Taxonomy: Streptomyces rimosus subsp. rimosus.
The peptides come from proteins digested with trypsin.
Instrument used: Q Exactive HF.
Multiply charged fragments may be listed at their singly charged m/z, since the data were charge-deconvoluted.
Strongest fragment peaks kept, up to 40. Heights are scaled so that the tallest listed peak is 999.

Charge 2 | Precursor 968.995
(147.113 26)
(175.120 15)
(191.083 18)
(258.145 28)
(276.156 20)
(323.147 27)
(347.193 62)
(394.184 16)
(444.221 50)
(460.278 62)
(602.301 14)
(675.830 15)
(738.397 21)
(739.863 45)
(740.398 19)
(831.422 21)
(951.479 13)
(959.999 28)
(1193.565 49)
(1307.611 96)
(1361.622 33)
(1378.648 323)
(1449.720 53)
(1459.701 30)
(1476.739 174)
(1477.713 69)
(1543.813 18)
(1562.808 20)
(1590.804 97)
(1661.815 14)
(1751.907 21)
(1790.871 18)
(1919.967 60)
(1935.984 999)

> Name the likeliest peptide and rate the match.
- ANHAGSGDRDVLNAVIAEK (confident)

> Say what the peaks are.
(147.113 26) y1
(175.120 15) none
(191.083 18) none
(258.145 28) y2-H2O
(276.156 20) y2
(323.147 27) b3
(347.193 62) y3
(394.184 16) b4
(444.221 50) none
(460.278 62) y4
(602.301 14) none
(675.830 15) none
(738.397 21) none
(739.863 45) none
(740.398 19) none
(831.422 21) b17++
(951.479 13) none
(959.999 28) p-H2O++
(1193.565 49) b12
(1307.611 96) b13
(1361.622 33) b14-NH3
(1378.648 323) b14
(1449.720 53) a15
(1459.701 30) b15-H2O
(1476.739 174) none
(1477.713 69) b15
(1543.813 18) y15
(1562.808 20) a16
(1590.804 97) b16
(1661.815 14) none
(1751.907 21) y17
(1790.871 18) b18
(1919.967 60) none
(1935.984 999) none

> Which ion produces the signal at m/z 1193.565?
m/z 1193.565 represents b12, namely the first 12 residues (ANHAGSGDRDVL), charge 1+.

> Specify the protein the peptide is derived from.
N-acetylmuramoyl-L-alanine amidase (SRIMR7_13225, A0ABY3YYI8), residues 91 to 109.

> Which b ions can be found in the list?
b3, b4, b12, b13, b14, b15, b16, b17 and b18.

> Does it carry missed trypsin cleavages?
1, on the C-terminal side of R9.